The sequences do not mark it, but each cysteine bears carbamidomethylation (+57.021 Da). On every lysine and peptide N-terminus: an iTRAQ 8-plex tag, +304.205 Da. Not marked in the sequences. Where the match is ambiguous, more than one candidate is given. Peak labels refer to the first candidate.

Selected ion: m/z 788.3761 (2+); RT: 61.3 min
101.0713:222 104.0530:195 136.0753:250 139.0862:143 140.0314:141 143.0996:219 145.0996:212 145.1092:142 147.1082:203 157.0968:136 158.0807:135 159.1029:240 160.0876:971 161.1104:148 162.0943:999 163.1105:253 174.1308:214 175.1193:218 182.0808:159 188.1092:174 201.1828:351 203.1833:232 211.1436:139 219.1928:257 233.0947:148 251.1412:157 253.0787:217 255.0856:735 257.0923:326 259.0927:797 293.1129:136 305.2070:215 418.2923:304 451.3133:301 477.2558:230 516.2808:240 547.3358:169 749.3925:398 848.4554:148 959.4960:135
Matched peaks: 101.0713 is Q immonium | 104.0530 is M immonium | 136.0753 is Y immonium | 182.0808 is y1+ | 293.1129 is y2-H2O+ | 418.2923 is b1+ | 547.3358 is b2+ | 749.3925 is b4+ | 848.4554 is b5+
Rank 1: LESDVSAQMEY, 70%
Neutral mass: 1574.738 Da

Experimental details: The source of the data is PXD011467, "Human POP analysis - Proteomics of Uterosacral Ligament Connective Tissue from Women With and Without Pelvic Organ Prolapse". Species of origin: Homo sapiens. The sample: material: uterosacral ligament connective tissue. Cleavage enzyme: trypsin. Mass spectrometer used: Q Exactive.